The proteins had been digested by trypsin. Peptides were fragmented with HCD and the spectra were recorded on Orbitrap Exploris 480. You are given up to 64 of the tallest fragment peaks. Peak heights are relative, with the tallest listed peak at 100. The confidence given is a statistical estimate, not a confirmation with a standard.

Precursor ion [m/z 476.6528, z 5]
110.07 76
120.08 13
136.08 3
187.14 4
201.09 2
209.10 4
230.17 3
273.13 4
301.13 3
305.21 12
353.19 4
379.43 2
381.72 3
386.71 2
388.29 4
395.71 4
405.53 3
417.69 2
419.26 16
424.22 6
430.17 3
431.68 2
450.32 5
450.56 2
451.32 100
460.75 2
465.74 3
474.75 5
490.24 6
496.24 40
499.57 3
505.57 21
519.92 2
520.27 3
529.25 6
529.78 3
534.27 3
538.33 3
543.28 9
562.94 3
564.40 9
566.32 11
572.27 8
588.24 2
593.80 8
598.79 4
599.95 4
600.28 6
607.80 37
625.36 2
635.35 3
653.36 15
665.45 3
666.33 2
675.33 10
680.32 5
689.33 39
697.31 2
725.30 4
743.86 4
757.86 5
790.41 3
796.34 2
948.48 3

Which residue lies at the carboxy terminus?
Lysine [K].

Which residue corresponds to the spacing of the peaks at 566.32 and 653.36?
The peaks are 87.04 apart, matching serine (S) with residue mass 87.03.

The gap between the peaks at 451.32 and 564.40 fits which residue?
The gap amounts to 113.08; the matching residue is leucine or isoleucine (L/I) at residue mass 113.08.

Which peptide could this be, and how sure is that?
[+304.2071]-NFSHGTHEYHAETIK[+304.2071]
Chance of being right: 0.99

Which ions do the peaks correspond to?
ion	m/z
imm. H	110.07
imm. F	120.08
imm. Y	136.08
int. AE	201.09
int. HA	209.10
int. YH-CO	273.13
int. YH	301.13
cleaved tag	305.21
b4-H2O²⁺	386.71
b4²⁺	395.71
b8³⁺	405.53
b1	419.26
b5²⁺	424.22
int. HEY	430.17
y1	451.32
b6-H2O²⁺	465.74
b6²⁺	474.75
b10³⁺	505.57
b11³⁺	529.25
b7-H2O²⁺	534.27
a2	538.33
b7²⁺	543.28
y2	564.40
b2	566.32
b12³⁺	572.27
b8-H2O²⁺	598.79
b8²⁺	607.80
a3	625.36
b3-H2O	635.35
b3	653.36
y3	665.45
b9-H2O²⁺	680.32
b9²⁺	689.33
b10²⁺	757.86
b4	790.41
b6	948.48

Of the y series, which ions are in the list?
y1, y2 and y3.

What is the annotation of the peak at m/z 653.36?
m/z 653.36 is assigned as b3, that is, the first 3 residues (NFS), charge 1+.

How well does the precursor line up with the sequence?
The m/z calculates to 476.6526, so the error is +0.5 ppm.